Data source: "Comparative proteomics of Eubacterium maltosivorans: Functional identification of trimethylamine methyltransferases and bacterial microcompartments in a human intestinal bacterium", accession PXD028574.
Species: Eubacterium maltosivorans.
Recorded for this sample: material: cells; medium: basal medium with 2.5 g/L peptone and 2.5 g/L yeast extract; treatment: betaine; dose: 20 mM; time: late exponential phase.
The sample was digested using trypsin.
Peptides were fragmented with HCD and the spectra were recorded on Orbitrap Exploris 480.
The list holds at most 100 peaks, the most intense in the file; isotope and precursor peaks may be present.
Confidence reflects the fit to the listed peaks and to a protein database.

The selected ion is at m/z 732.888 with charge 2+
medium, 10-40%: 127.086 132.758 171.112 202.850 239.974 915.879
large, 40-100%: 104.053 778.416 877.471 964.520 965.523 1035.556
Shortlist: {"GLMQASVNGVYVAR": "probable"}
Intensity explained: 67% | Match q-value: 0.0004 | Source protein: FAD-dependent oxidoreductase (CPZ25_013115, A0A4P9C9P2) | Organism: Eubacterium maltosivorans | Neutral mass: 1463.761 Da
Fragment matches: y7 at 778.416, y9 at 964.520, y10 at 1035.556, b2 at 171.112, immonium M at 104.053, y9 isotope at 965.523